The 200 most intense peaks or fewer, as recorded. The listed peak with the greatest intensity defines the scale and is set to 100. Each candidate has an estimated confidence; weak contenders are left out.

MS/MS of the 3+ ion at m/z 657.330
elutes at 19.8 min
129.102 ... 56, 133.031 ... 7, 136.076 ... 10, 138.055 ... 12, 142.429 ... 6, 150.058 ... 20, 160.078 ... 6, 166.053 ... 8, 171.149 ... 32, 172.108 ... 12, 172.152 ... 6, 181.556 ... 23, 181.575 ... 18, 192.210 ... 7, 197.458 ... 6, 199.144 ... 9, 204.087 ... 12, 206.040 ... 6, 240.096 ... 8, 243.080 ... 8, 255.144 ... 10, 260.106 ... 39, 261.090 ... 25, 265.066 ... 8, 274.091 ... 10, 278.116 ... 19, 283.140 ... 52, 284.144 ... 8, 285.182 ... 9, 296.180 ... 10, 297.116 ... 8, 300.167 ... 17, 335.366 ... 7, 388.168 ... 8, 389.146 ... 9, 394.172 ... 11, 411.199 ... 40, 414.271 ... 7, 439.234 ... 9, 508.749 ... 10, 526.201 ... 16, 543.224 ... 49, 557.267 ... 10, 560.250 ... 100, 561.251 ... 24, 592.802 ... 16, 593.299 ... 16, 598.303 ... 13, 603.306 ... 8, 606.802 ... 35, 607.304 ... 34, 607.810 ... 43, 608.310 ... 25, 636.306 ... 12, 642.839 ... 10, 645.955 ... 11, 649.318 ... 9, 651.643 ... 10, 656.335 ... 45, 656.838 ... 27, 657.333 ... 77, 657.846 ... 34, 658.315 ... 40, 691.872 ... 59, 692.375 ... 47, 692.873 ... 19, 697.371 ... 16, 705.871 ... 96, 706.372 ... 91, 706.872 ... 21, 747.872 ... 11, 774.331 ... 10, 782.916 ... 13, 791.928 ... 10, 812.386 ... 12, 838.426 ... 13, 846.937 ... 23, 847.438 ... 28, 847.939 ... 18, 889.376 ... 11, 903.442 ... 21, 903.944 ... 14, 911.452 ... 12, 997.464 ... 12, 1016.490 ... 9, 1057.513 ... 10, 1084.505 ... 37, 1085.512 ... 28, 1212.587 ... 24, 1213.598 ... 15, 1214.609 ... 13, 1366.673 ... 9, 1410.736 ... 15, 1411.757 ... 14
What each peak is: y(1) = 150.058; a(2) = 171.149; a(2) M+1 = 172.152; b(2) = 199.144; y(2)-H2O = 260.106; y(2)-NH3 = 261.090; y(2) = 278.116; int(PGQ) = 283.140; int(PGQ) M+1 = 284.144; y(3)-H2O = 388.168; y(3)-NH3 = 389.146; int(PGQQ) = 411.199; b(4) = 414.271; y(5)-NH3 = 543.224; y(5) = 560.250; y(5) M+1 = 561.251; b(11)++ = 607.810; b(11)++ M+1 = 608.310; precursor+++ = 657.333; b(13)++ = 705.871; b(13)++ M+1 = 706.372; b(13)++ M+2 = 706.872; b(15)++ = 782.916; b(16)-NH3++ = 838.426; b(16)++ = 846.937; b(16)++ M+1 = 847.438; b(16)++ M+2 = 847.939; b(13) = 1410.736
Peptide call: VVKSGQSEDRQPVPGQQM 90%
PTMs: none
Share of listed intensity explained: 46%
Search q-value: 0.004
From protein: Complement C3 (C3, P01024)
Residues: 564-581

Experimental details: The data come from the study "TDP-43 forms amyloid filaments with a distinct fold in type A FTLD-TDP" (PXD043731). The sample was sourced from Homo sapiens. Digestion of the proteins employed chymotrypsin. The fragmentation method was HCD, and the measurements were made on Orbitrap Eclipse.